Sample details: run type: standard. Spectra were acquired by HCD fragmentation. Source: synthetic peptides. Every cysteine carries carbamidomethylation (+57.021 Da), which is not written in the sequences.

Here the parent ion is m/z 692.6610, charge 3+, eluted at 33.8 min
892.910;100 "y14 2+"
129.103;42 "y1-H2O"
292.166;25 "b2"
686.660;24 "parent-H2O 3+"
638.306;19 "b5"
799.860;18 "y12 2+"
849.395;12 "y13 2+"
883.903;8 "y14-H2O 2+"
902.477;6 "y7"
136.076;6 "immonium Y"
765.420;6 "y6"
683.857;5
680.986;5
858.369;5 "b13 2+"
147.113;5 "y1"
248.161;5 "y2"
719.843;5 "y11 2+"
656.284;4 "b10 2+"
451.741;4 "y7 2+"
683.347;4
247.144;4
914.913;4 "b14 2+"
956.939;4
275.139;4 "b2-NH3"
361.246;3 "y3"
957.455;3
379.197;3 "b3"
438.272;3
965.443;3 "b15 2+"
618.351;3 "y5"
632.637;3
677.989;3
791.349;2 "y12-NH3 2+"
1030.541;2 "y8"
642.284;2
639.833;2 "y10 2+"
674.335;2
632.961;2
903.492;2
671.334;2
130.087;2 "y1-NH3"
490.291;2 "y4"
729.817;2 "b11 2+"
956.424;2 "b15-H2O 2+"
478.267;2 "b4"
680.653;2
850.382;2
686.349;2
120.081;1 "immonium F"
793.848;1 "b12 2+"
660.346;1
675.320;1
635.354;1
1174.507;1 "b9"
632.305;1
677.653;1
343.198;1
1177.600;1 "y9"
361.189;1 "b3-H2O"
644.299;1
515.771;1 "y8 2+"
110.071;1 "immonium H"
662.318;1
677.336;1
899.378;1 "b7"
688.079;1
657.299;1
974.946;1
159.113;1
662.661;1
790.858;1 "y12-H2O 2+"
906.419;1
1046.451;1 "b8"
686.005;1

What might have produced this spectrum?
YKSVCCTFQHFQELTK [99%]

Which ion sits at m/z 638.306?
The peak at m/z 638.306 is b5: the first 5 residues (YKSVC), charge 1+.